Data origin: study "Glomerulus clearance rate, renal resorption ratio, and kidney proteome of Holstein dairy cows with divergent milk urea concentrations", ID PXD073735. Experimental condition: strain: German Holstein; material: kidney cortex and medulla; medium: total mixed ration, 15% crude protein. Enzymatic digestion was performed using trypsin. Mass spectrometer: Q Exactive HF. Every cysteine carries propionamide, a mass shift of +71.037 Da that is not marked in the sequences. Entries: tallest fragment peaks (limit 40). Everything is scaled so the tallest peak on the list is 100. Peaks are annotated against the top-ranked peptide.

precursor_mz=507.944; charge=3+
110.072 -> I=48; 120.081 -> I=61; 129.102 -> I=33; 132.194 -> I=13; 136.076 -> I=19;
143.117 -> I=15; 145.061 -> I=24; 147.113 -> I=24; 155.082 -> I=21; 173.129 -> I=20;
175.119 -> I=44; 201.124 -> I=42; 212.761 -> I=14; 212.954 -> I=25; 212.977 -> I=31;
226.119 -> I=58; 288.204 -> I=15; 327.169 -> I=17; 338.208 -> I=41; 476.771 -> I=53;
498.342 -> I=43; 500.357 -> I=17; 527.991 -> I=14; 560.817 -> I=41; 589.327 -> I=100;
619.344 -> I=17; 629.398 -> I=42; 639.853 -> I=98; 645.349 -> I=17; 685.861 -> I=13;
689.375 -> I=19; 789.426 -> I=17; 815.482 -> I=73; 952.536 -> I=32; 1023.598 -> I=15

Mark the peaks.
175.119 [y1]; 288.204 [y2]; 500.357 [y4]; 629.398 [y5]; 815.482 [y6]; 952.536 [y7]; 476.771 [y7++]; 560.817 [y9++]; 589.327 [y10++]; 639.853 [y11++]; 145.061 [b2]; 226.119 [b3-H2O]; 327.169 [b4-H2O]; 155.082 [int. GP]; 173.129 [int. VT-CO]; 201.124 [int. VT]; 110.072 [imm(H)]

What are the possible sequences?
GSVTGPAHWEVLLR
Confidence: confident, 99%

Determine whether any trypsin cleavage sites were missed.
Missed sites: 0.